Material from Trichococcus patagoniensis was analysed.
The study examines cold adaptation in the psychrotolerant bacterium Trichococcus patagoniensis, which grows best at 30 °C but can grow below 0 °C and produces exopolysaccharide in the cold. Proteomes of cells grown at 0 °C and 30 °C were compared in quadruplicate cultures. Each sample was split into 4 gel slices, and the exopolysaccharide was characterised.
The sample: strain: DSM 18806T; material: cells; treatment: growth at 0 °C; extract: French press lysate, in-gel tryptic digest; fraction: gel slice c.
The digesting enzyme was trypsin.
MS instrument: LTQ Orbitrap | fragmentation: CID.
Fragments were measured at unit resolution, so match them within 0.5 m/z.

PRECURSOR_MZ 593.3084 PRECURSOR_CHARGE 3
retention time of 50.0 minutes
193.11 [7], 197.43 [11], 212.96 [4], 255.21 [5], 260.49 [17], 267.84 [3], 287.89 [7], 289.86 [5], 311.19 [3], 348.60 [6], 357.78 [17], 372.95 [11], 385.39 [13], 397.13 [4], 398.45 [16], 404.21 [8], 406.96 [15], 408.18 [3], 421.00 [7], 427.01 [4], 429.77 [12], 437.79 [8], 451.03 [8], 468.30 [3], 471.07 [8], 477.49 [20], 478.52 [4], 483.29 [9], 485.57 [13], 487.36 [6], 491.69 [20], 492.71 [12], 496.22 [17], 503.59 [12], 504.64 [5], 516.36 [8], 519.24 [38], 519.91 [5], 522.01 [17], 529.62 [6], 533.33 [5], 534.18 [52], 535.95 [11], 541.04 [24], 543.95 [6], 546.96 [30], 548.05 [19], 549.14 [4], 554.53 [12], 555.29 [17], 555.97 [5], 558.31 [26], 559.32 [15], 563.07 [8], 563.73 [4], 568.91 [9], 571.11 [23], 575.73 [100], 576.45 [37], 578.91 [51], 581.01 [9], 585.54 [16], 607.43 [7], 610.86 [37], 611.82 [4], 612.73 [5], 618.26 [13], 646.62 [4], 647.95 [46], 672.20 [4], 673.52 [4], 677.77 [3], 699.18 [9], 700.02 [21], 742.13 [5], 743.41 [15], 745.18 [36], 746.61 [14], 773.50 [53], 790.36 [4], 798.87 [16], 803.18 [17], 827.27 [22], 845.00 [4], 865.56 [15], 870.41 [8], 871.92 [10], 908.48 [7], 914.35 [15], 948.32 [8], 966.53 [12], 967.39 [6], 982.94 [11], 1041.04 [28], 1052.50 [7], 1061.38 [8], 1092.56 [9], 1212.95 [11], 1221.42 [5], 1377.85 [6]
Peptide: VDNAADILGLTEYLDR [80%]
Explained peaks:
- b3-H2O, 311.19
- b8++, 406.96
- b5, 471.07
- b10++, 491.69
- b11-H2O++, 533.33
- b7, 699.18
- b14++, 745.18
- y14-H2O++, 773.50
- y8, 966.53
- y8 M+1, 967.39